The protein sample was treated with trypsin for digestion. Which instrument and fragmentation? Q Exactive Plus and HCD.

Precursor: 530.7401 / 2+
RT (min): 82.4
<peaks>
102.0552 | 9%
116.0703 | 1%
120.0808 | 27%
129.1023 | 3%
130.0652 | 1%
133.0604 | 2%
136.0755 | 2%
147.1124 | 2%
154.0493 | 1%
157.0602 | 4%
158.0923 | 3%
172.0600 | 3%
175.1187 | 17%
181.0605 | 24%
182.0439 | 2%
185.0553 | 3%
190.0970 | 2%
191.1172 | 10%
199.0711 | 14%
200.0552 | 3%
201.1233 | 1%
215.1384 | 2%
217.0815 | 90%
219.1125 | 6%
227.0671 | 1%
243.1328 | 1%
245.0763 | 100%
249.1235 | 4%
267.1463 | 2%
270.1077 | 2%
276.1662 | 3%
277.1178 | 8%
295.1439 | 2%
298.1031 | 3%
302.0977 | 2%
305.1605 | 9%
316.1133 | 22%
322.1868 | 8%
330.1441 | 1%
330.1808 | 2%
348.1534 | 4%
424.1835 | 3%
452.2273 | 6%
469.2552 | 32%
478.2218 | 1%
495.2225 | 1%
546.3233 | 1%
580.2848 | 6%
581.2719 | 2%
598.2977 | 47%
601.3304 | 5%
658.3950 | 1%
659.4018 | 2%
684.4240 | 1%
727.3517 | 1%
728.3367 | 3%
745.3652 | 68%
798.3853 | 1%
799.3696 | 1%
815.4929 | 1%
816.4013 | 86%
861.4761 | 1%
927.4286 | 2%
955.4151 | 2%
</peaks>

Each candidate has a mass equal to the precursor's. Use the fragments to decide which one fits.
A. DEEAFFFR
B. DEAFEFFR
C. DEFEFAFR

Chosen: B (DEAFEFFR). The counts of b and y ions that match are 5 for A, 8 for B and 4 for C.

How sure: very strong
Fragment annotation:
immonium E 102.0552
immonium F 120.0808
y1-NH3 158.0923
y1 175.1187
int(AF-CO) 191.1172
a2 217.0815
int(AF) 219.1125
b2-H2O 227.0671
b2 245.0763
int(FE-CO) 249.1235
int(FF-CO) 267.1463
int(FE) 277.1178
int(FF) 295.1439
b3-H2O 298.1031
y2-NH3 305.1605
b3 316.1133
y2 322.1868
int(EAF-H2O) 330.1441
int(EAF) 348.1534
int(FEF) 424.1835
y3-NH3 452.2273
y3 469.2552
int(AFEF) 495.2225
y4-H2O 580.2848
y4-NH3 581.2719
y4 598.2977
y5-H2O 727.3517
y5-NH3 728.3367
y5 745.3652
y6-H2O 798.3853
y6-NH3 799.3696
y6 816.4013
y7-H2O 927.4286